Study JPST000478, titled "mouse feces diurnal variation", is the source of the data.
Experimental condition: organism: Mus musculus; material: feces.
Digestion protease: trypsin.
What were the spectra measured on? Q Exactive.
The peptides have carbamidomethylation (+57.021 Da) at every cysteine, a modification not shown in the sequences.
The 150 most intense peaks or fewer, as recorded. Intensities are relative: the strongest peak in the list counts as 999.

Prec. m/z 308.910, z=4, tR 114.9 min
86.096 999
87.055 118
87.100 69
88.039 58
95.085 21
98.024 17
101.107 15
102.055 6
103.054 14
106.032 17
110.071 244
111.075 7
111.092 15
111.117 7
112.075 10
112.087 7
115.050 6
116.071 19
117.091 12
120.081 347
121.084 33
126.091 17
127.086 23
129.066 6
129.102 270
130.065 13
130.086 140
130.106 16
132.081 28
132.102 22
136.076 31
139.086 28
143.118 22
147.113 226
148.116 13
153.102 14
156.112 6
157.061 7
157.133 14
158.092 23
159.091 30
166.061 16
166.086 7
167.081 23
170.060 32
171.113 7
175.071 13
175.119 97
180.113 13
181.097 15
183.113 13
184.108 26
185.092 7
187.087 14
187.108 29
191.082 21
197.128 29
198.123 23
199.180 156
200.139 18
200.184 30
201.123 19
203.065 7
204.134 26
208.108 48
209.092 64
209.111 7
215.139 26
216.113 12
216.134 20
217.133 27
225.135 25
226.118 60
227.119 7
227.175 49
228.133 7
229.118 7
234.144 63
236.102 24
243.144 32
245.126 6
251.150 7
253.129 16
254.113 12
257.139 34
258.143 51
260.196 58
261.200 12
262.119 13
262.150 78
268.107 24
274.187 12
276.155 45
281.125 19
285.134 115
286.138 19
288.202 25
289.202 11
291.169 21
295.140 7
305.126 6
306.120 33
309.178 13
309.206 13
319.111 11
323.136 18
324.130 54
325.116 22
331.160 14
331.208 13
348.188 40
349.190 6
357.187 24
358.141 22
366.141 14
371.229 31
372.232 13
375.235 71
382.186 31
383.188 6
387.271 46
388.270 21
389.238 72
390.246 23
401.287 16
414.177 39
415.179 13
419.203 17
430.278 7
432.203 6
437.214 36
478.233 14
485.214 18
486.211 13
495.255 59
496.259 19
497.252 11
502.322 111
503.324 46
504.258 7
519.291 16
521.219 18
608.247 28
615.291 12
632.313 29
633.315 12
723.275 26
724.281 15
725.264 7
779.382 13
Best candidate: NKNPFHFNSK
Confidence: high, 99%
Next best: n/a
Molecular formula: C56H81N17O15 | Calculated mass: 1231.6098 Da | Bonds covered: 8 of 9 | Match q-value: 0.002 | Precursor neutral mass: 1231.611 Da | Order not shown by the fragments: N1-K2
Explained peaks: a1 = 87.055 | imm. K = 101.107 | imm. H = 110.071 | imm. H M+1 = 111.075 | imm. F = 120.081 | imm. F M+1 = 121.084 | y1-H2O = 129.102 | y1-NH3 = 130.086 | y1-H2O M+1 = 130.106 | y1 = 147.113 | y1 M+1 = 148.116 | y3-NH3++ = 166.086 | y2-H2O = 216.134 | b2-H2O = 225.135 | b2-NH3 = 226.118 | b2-NH3 M+1 = 227.119 | y2 = 234.144 | b2 = 243.144 | y3-NH3 = 331.160 | y3 = 348.188 | y3 M+1 = 349.190 | b3 = 357.187 | PFH internal = 382.186 | PFH internal M+1 = 383.188 | FHF internal = 432.203 | b4-NH3 = 437.214 | y4-NH3 = 478.233 | HFNS internal = 486.211 | y4 = 495.255 | y4 M+1 = 496.259 | y5-NH3 = 615.291 | y5 = 632.313 | y5 M+1 = 633.315 | y6 = 779.382